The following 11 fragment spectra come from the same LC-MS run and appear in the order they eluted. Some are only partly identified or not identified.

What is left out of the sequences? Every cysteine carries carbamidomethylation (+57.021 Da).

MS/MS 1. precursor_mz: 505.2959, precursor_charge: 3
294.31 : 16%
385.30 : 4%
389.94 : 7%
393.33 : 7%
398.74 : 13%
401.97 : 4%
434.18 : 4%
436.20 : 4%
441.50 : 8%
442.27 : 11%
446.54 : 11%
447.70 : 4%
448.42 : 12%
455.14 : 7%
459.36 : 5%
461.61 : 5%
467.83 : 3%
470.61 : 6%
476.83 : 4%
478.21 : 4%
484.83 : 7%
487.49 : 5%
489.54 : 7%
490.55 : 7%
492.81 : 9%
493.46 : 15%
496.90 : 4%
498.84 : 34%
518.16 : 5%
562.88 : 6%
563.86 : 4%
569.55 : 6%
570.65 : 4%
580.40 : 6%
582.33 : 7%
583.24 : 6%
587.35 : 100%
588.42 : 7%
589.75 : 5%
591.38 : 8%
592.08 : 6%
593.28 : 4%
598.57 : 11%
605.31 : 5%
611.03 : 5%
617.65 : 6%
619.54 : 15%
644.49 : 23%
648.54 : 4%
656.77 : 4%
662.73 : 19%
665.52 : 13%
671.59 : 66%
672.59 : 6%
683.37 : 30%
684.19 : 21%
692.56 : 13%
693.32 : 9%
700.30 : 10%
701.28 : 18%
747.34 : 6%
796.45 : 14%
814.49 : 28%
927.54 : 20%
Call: LIDRNTTIPTNKK
Estimated probability: 90%
Alternatives: n/a
Species: Anaerotignum neopropionicum
Ion assignments: 587.35 [y5] | 683.37 [y6-17] | 814.49 [b7] | 644.49 [y11^2+] | 927.54 [b8] | 701.28 [y12^2+] | 294.31 [y5^2+] | 796.45 [b7-18] | 398.74 [b7-18^2+] | 700.30 [y6] | 588.42 [y5 isotope]

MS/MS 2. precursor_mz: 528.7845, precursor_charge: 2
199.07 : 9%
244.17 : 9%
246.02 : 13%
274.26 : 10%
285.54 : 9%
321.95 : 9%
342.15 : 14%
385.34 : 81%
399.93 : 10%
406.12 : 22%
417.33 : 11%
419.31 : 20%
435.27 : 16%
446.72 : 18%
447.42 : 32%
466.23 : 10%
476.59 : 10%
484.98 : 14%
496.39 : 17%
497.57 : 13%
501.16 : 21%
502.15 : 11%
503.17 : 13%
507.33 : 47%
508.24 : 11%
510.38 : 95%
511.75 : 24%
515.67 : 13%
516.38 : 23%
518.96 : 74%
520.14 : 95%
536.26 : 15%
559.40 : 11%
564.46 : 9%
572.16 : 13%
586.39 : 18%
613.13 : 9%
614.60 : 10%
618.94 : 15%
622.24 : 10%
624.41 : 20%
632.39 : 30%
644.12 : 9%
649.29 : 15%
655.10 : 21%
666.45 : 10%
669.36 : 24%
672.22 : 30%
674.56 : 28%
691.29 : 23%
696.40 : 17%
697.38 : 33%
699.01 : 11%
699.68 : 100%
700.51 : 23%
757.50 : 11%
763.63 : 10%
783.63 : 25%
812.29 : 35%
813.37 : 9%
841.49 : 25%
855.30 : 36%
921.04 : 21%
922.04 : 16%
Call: no peptide assigned

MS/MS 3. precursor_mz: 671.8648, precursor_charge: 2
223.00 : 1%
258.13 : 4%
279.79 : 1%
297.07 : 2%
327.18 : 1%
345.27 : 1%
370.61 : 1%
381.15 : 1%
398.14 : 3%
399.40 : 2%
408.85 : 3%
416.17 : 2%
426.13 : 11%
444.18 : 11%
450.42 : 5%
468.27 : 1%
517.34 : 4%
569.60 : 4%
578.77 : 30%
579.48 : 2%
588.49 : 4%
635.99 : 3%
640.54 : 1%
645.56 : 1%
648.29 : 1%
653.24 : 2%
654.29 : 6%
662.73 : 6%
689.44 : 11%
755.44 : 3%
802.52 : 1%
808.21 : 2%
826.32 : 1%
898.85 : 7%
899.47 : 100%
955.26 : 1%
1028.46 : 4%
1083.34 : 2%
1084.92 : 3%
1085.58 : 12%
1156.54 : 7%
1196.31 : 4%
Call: none found

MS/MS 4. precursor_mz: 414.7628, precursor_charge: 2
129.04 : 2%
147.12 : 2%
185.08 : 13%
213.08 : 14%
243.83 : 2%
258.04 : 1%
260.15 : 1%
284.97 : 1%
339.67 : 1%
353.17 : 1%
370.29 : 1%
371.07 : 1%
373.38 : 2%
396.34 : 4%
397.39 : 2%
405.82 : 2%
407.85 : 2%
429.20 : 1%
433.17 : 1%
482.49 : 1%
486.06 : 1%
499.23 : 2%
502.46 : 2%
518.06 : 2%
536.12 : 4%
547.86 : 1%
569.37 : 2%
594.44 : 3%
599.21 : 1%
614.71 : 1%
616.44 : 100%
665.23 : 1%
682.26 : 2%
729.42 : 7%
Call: VINELLK
Estimated probability: 90%
Alternatives: VLQDILK (5%)
Another sequence also explains some of the peaks.
Species: Anaerotignum neopropionicum
Ion assignments, assuming the first: 616.44 [y5] | 213.08 [b2] | 185.08 [a2] | 729.42 [y6] | 147.12 [y1]

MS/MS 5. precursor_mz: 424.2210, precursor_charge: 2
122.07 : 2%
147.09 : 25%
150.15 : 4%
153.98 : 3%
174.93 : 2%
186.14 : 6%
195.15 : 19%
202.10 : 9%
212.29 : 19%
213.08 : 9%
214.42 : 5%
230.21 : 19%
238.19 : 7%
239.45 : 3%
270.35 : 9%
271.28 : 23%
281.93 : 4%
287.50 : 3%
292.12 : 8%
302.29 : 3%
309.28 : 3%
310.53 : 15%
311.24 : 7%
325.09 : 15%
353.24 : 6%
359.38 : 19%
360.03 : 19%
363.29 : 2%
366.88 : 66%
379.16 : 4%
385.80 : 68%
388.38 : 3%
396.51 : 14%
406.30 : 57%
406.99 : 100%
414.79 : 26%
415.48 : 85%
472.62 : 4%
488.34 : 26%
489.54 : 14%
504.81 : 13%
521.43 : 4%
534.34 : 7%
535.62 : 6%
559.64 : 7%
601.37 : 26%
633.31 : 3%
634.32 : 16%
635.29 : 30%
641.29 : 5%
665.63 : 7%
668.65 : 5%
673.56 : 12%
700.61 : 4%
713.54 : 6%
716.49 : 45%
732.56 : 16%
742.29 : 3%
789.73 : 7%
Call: MDLEALR
Estimated probability: 60%
Alternatives: something else (40%)
Ion assignments: 415.48 [parent-18^2+] | 716.49 [y6] | 601.37 [y5] | 488.34 [y4] | 271.28 [y2-17] | 359.38 [y3] | 360.03 [b3] | 673.56 [b6] | 270.35 [y2-18]

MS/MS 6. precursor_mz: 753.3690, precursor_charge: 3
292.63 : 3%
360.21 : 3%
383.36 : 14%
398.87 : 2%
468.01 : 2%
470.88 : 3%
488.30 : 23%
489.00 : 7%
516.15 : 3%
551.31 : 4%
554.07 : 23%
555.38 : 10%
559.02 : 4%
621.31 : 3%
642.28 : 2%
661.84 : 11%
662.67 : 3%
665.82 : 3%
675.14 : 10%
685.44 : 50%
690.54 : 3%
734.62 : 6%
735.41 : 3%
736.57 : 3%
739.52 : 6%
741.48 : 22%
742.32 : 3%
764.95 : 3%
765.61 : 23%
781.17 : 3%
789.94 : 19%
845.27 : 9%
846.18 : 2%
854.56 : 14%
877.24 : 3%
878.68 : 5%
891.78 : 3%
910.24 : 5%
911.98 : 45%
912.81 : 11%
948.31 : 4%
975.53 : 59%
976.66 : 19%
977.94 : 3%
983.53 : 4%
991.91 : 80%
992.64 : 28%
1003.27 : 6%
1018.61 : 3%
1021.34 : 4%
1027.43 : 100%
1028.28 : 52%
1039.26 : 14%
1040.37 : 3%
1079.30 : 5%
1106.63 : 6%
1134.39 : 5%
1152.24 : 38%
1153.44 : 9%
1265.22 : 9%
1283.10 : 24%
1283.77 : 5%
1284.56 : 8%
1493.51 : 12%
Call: unidentified

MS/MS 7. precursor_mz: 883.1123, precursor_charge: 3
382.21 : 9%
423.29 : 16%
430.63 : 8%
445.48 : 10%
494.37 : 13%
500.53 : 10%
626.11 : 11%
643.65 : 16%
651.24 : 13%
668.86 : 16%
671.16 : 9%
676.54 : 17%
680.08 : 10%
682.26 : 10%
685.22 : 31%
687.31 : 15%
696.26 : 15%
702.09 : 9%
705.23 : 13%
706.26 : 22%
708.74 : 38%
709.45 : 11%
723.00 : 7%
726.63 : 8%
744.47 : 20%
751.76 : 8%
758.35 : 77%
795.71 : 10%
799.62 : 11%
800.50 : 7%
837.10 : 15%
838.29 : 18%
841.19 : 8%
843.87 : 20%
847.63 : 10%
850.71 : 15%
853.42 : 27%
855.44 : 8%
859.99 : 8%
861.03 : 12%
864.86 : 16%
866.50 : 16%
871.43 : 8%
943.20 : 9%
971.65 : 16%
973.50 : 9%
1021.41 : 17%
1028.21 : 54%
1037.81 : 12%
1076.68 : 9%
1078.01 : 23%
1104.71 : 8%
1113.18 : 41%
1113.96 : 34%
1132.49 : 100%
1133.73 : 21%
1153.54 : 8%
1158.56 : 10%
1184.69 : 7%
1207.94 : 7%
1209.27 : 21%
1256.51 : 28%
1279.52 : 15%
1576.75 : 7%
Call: LGM(ox)HFVAVAPESLFPEEALVAEM(ox)K
Estimated probability: 90%
Alternatives: n/a
Ion assignments: 1132.49 [y10] | 758.35 [b14^2+] | 1028.21 [b19^2+] | 1113.18 [b21^2+] | 685.22 [b13^2+] | 853.42 [y15^2+ or b8-18] | 1078.01 [b20^2+] | 706.26 [y6] | 1021.41 [b10-18] | 423.29 [y3] | 971.65 [b18^2+] | 1279.52 [y11] | 494.37 [y4] | 871.43 [b8 or b16^2+]

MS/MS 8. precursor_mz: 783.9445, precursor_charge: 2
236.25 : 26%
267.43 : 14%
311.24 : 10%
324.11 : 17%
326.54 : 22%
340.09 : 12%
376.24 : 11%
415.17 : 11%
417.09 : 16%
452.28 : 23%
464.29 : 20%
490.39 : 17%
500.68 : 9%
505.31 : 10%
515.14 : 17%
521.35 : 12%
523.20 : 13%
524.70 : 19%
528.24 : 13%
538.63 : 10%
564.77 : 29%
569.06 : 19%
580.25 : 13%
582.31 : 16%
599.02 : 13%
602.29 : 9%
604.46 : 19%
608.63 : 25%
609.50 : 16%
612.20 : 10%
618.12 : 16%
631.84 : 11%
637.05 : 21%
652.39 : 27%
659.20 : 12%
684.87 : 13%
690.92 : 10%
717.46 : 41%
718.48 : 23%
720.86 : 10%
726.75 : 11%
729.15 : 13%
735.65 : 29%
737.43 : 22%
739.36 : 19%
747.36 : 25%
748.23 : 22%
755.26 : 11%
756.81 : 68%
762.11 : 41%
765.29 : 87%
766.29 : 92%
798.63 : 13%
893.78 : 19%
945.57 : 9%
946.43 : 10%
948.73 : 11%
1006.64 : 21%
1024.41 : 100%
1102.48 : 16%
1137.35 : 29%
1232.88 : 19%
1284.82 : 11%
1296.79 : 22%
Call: LTNTLGSYISSLGLK
Estimated probability: 75%
Alternatives: something else (25%)
Ion assignments: 1024.41 [y10] | 717.46 [y7] | 1137.35 [b11 or y11] | 718.48 [y7 isotope] | 604.46 [y6] | 515.14 [a5] | 582.31 [b6-18] | 946.43 [b9-17]

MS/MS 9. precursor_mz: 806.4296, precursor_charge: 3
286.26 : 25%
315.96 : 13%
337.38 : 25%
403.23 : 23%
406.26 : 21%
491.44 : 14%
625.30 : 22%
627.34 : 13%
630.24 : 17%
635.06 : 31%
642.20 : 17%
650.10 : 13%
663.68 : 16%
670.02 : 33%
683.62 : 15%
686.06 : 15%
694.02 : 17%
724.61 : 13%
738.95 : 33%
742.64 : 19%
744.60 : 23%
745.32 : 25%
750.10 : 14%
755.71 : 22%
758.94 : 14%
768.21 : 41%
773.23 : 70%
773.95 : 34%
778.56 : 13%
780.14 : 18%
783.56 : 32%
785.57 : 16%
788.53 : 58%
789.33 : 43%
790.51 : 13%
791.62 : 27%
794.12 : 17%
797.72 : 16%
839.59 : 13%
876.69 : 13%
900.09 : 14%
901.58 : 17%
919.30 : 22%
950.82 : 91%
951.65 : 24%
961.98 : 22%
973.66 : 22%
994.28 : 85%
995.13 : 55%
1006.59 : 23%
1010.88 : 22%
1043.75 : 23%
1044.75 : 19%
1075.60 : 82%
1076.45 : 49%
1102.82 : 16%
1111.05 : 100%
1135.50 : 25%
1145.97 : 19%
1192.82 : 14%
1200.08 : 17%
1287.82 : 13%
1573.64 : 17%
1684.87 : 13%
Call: VPAYSPESVAEQGAALLM(ox)AVNRK
Estimated probability: 85%
Alternatives: something else (15%)
Species: Anaerotignum neopropionicum
Ion assignments: 1111.05 [y21^2+] | 950.82 [y18^2+] | 994.28 [y19^2+] | 1075.60 [y20^2+] | 286.26 [y2-17] | 744.60 [y14^2+] | 403.23 [a4] | 694.02 [b14^2+] | 630.24 [b12^2+] | 794.12 [y15^2+] | 1287.82 [y12]

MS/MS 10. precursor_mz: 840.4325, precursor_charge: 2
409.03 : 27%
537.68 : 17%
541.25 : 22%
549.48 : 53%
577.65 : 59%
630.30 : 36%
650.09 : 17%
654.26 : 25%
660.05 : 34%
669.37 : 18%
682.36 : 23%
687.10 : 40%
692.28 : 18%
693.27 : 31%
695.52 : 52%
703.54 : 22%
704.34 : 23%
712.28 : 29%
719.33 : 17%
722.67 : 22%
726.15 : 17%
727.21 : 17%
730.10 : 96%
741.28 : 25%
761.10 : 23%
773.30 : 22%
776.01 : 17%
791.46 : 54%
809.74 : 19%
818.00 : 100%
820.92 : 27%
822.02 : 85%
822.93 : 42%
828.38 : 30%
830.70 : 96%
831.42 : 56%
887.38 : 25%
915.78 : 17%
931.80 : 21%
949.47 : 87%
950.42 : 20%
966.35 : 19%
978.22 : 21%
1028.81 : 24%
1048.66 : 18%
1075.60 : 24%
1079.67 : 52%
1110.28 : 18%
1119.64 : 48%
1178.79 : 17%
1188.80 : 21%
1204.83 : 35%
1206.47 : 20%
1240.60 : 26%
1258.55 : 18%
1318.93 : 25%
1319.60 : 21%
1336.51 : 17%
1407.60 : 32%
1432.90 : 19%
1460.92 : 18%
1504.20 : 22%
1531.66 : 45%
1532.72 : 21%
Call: unknown

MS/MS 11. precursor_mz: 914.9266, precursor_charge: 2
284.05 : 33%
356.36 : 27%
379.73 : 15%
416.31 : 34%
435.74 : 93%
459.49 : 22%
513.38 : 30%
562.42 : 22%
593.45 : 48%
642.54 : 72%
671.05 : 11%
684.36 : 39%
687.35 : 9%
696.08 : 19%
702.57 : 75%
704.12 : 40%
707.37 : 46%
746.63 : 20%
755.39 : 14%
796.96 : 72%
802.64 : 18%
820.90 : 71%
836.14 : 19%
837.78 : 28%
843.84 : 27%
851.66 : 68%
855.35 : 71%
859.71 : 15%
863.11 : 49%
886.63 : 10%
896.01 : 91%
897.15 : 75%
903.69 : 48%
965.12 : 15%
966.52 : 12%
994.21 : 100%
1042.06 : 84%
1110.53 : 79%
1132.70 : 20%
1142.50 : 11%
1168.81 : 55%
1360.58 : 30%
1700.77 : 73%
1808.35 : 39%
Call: no reliable match

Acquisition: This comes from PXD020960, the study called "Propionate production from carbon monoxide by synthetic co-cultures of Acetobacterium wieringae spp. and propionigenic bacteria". Species listed for the study: Acetobacterium wieringae and Anaerotignum neopropionicum DSM 3847. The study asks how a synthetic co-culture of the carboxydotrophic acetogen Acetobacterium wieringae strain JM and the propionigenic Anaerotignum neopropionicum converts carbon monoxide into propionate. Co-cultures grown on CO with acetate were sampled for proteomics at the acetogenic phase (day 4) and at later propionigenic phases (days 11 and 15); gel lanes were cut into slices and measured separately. Proteins were cut into peptides with trypsin. Fragmentation: CID; instrument: LTQ Orbitrap. MS2 resolution: low (0.5 m/z tolerance).